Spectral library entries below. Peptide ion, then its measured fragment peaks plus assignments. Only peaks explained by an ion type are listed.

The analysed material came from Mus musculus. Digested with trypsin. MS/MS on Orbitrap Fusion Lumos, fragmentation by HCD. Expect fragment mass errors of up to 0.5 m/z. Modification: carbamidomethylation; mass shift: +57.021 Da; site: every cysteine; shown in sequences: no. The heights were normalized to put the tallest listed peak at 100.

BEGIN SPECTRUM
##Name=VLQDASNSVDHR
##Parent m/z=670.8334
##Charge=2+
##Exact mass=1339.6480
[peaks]
175.1:39% "y1"
185.2:75% "a2"
213.3:45% "b2"
312.3:100% "y2"
341.3:47% "b3"
456.2:32% "b4"
556.1:99% "y10-18(2+)"
814.4:26% "y7"
END SPECTRUM
Conf.: firm, 99%